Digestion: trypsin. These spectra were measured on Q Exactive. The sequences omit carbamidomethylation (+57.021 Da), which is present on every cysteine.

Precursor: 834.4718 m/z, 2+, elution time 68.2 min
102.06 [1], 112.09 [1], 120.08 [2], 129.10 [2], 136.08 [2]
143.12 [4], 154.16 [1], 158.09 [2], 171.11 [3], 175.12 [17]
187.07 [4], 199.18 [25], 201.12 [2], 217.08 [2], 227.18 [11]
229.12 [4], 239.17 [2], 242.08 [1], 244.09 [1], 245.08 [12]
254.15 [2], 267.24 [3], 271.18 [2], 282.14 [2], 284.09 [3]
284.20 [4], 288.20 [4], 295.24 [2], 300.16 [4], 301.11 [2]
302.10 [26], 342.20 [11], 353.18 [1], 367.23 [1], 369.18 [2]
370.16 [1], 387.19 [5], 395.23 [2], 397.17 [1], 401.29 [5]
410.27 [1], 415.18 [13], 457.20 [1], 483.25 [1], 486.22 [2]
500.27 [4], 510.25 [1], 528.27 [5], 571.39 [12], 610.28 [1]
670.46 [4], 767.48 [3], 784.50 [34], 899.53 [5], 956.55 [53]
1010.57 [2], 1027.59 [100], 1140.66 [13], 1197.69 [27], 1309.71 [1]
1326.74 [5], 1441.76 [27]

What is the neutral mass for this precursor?
1666.929 Da, the result of (m/z minus 1.00728) times 2.

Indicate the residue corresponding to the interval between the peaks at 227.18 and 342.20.
The observed gap, 115.02, agrees with the residue mass of aspartate (D), 115.03.

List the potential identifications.
1. LLDQ[+0.9840]GIAGDNVGLLLR [99%]

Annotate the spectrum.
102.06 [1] n/a, 112.09 [1] R-17 immonium, 120.08 [2] n/a, 129.10 [2] n/a, 136.08 [2] n/a
143.12 [4] internal GI-28, 154.16 [1] n/a, 158.09 [2] y(1)-17, 171.11 [3] internal GI, 175.12 [17] y(1)
187.07 [4] internal Q[+0.9840]G, 199.18 [25] a(2), 201.12 [2] internal LD-28, 217.08 [2] internal DQ[+0.9840]-28, 227.18 [11] b(2)
229.12 [4] internal LD, 239.17 [2] n/a, 242.08 [1] n/a, 244.09 [1] internal AGD, 245.08 [12] internal DQ[+0.9840]
254.15 [2] n/a, 267.24 [3] n/a, 271.18 [2] y(2)-17, 282.14 [2] n/a, 284.09 [3] n/a
284.20 [4] internal GLL, 288.20 [4] y(2), 295.24 [2] n/a, 300.16 [4] internal Q[+0.9840]GI, 301.11 [2] n/a
302.10 [26] internal DQ[+0.9840]G, 342.20 [11] b(3), 353.18 [1] n/a, 367.23 [1] n/a, 369.18 [2] n/a
370.16 [1] n/a, 387.19 [5] n/a, 395.23 [2] n/a, 397.17 [1] n/a, 401.29 [5] y(3)
410.27 [1] n/a, 415.18 [13] internal LDQ[+0.9840]G, 457.20 [1] n/a, 483.25 [1] n/a, 486.22 [2] n/a
500.27 [4] a(5), 510.25 [1] b(5)-18, 528.27 [5] b(5), 571.39 [12] y(5), 610.28 [1] n/a
670.46 [4] y(6), 767.48 [3] y(7)-17, 784.50 [34] y(7), 899.53 [5] y(8), 956.55 [53] y(9)
1010.57 [2] y(10)-17, 1027.59 [100] y(10), 1140.66 [13] y(11), 1197.69 [27] y(12), 1309.71 [1] y(13)-17
1326.74 [5] y(13), 1441.76 [27] y(14)

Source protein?
Elongation factor Tu (tufA, A0A0B7GXP9, Treponema phagedenis), residues 266 to 281.

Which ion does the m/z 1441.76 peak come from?
m/z 1441.76 is assigned as y(14), that is, the last 14 residues (DQGIAGDNVGLLLR), charge 1+.

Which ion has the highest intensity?
The ion at m/z 1027.59 is y(10), corresponding to the last 10 residues (AGDNVGLLLR), charge 1+.